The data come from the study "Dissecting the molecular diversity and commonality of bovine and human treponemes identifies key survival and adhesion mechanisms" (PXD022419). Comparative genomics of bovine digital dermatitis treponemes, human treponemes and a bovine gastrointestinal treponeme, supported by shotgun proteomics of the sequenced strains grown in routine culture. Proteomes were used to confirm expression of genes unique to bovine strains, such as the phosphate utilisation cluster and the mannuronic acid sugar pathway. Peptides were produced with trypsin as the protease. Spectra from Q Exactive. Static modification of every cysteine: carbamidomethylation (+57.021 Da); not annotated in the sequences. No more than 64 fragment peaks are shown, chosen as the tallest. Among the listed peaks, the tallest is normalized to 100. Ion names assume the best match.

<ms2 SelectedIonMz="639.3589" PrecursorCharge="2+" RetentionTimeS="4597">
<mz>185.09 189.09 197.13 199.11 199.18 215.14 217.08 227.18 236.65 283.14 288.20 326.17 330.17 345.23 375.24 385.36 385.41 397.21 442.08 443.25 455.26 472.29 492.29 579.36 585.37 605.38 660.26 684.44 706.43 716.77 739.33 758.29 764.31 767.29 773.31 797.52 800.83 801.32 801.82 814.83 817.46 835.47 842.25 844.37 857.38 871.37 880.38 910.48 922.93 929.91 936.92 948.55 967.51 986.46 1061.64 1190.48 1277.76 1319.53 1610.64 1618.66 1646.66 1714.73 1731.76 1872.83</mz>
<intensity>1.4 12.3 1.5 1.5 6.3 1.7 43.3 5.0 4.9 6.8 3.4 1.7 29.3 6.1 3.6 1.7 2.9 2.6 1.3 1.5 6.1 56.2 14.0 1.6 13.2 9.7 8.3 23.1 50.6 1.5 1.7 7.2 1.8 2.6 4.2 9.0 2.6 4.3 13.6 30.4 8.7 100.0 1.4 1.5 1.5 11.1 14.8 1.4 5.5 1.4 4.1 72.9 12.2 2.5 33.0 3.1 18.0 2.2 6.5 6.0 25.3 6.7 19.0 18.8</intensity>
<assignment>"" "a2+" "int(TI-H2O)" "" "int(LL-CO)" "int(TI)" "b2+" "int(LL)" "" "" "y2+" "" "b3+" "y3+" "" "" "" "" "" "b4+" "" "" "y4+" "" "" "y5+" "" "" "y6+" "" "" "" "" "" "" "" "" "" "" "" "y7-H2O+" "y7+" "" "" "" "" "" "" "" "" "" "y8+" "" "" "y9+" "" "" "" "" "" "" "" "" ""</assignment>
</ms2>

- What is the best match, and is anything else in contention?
  SELLETIFGIR 99%

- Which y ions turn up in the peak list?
  y2, y3, y4, y5, y6, y7, y8 and y9.

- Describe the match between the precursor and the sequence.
  Theory gives m/z 639.3586; the error is then +0.4 ppm.

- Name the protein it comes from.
  Ribose/galactose/methyl galactoside import ATP-binding protein (mglA, A0A0B7GQP1, Treponema phagedenis), residues 295 to 305.